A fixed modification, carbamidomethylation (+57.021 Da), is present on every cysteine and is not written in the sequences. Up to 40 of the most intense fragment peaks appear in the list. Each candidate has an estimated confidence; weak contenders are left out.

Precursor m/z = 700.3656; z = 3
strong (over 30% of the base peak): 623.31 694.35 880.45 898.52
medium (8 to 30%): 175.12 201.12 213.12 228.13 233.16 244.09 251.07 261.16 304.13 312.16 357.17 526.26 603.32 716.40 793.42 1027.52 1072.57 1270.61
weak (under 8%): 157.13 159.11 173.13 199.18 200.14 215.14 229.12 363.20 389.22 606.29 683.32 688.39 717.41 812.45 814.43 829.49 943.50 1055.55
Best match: IFVENLLNEFSVAPYSTR (high)
PTMs: none
Error: +0.7 ppm
Explained intensity: 76%
From protein: Sushi, von Willebrand factor type A, EGF and pentraxin domain-containing protein 1 (pdam_00014858, A0A3M6THX7)
Protein positions: 65-82
Neutral mass: 2098.075 Da
Peak assignments: y1 at 175.12 | NL-CO internal at 200.14 | VE-CO internal at 201.12 | NL internal at 228.13 | VE internal at 229.12 | a2 at 233.16 | EN internal at 244.09 | b2 at 261.16 | y5^2+ at 312.16 | ENL internal at 357.17 | y3 at 363.20 | y4 at 526.26 | b5 at 603.32 | y5-NH3 at 606.29 | y5 at 623.31 | y6 at 694.35 | b6 at 716.40 | y7 at 793.42 | b7-NH3 at 812.45 | b7 at 829.49 | y8 at 880.45 | y9 at 1027.52 | b9-NH3 at 1055.55 | b9 at 1072.57 | y11 at 1270.61

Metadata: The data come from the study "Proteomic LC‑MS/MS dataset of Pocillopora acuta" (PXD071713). Sample organism: Pocillopora acuta. The study asks which coral proteins change at the onset of metamorphosis, from swimming planula to the metamorphosis-committed settler (stage 4). Pools of larvae from distinct brooding Pocillopora acuta parent colonies were sampled at both stages to consider maternal carry-over effects. The sample: material: whole larvae (pool of 10); time: planula larva. Peptides were produced with trypsin as the protease. Mass spectrometer: Q Exactive HF. Fragmentation method: HCD.